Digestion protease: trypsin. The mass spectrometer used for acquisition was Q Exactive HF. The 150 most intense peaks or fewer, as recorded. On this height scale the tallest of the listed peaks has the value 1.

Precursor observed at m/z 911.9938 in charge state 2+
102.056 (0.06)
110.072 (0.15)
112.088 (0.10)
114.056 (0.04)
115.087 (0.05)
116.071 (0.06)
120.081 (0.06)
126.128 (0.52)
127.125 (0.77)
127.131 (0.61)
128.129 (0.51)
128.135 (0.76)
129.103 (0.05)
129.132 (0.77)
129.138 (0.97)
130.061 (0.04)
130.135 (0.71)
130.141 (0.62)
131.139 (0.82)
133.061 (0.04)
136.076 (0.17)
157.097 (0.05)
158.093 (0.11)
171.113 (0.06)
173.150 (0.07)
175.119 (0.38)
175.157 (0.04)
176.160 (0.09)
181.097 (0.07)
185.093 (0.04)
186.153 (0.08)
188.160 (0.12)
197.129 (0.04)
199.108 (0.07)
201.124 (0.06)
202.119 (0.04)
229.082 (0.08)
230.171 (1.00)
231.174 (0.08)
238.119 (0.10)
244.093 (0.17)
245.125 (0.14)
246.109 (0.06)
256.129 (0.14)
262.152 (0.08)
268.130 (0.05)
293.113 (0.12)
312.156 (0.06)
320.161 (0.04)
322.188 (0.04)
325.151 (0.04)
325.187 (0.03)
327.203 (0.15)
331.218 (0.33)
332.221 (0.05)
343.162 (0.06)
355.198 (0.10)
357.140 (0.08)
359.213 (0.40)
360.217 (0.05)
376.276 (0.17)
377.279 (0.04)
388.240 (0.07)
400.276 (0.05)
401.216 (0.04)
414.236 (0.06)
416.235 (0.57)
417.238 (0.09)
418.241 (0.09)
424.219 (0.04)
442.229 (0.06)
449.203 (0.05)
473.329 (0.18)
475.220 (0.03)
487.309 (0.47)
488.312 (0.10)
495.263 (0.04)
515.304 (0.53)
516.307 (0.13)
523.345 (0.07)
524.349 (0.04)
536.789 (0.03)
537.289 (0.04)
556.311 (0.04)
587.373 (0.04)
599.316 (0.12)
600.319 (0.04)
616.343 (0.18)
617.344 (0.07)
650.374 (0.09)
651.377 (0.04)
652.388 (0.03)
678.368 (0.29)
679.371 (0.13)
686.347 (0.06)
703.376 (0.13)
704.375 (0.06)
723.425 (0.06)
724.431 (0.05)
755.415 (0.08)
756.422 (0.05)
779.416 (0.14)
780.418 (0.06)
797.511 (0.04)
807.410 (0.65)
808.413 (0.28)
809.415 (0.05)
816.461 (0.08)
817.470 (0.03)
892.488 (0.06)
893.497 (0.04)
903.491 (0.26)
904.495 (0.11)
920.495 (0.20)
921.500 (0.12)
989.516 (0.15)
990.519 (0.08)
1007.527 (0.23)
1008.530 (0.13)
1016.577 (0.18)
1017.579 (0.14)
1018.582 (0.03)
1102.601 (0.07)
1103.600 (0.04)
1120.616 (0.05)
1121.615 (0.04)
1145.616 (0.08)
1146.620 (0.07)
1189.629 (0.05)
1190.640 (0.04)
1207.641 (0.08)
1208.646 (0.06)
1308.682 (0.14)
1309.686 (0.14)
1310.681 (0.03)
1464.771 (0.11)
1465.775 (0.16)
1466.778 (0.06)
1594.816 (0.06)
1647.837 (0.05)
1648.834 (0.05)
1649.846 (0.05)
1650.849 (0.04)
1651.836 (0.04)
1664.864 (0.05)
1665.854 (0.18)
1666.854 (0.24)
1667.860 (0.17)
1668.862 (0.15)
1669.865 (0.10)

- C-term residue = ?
  Residue: arginine (R).

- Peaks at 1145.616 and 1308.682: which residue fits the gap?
  The peaks are 163.066 apart, matching tyrosine (Y) with residue mass 163.063.

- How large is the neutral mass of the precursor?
  The neutral mass is 1821.973 Da, from (m/z − 1.00728) × 2.

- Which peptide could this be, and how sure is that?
  (tmt)-EGVYEISLSPTGVSR - 99%

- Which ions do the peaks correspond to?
  175.119 (y1) | 262.152 (y2) | 418.241 (y4) | 616.343 (y6) | 703.376 (y7) | 816.461 (y8) | 903.491 (y9) | 1016.577 (y10) | 1145.616 (y11) | 1308.682 (y12) | 1464.771 (y14) | 359.213 (b1) | 416.235 (b2) | 515.304 (b3) | 678.368 (b4) | 807.410 (b5) | 920.495 (b6) | 1007.527 (b7) | 1120.616 (b8) | 1207.641 (b9) | 158.093 (y1-NH3) | 245.125 (y2-NH3) | 401.216 (y4-NH3) | 599.316 (y6-NH3) | 686.347 (y7-NH3) | 989.516 (b7-H2O) | 1102.601 (b8-H2O) | 1189.629 (b9-H2O) | 331.218 (a1) | 388.240 (a2) | 487.309 (a3) | 650.374 (a4) | 779.416 (a5) | 129.103 (int. GV-CO) | 157.097 (int. GV) | 171.113 (int. PT-CO) | 181.097 (int. PT-H2O) | 185.093 (int. SP) | 199.108 (int. PT) | 201.124 (int. IS) | 238.119 (int. PTG-H2O) | 256.129 (int. PTG) | 293.113 (int. YE) | 320.161 (int. GVY) | 343.162 (int. SPTG) | 355.198 (int. PTGV) | 442.229 (int. PTGVS) | 449.203 (int. GVYE) | 102.056 (imm. E) | 112.088 (imm. R-NH3) | 136.076 (imm. Y) | 230.171 (cleaved tag) | 126.128 (reporter) | 127.125 (reporter) | 127.131 (reporter) | 128.129 (reporter) | 128.135 (reporter) | 129.132 (reporter) | 129.138 (reporter) | 130.135 (reporter) | 130.141 (reporter) | 131.139 (reporter) | 231.174 (cleaved tag 13C) | 332.221 (a1 13C) | 360.217 (b1 13C) | 417.238 (b2 13C) | 488.312 (a3 13C) | 516.307 (b3 13C) | 600.319 (y6-NH3 13C) | 617.344 (y6 13C) | 651.377 (a4 13C) | 679.371 (b4 13C) | 704.375 (y7 13C) | 780.418 (a5 13C) | 808.413 (b5 13C) | 809.415 (b5 13C2) | 817.470 (y8 13C) | 904.495 (y9 13C) | 921.500 (b6 13C) | 990.519 (b7-H2O 13C) | 1008.530 (b7 13C) | 1017.579 (y10 13C) | 1018.582 (y10 13C2) | 1103.600 (b8-H2O 13C) | 1121.615 (b8 13C) | 1146.620 (y11 13C) | 1190.640 (b9-H2O 13C) | 1208.646 (b9 13C) | 1309.686 (y12 13C) | 1310.681 (y12 13C2) | 1465.775 (y14 13C) | 1466.778 (y14 13C2)

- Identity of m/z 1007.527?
  It is b7 at m/z 1007.527: the first 7 residues (EGVYEIS), charge 1+.

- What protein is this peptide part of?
  Alpha-ketoglutarate-dependent dioxygenase alkB homolog 3 (Alkbh3, Q8K1E6), residues 75 to 89.

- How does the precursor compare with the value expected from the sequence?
  m/z calculated: 911.9910. Resulting error: +3.0 ppm.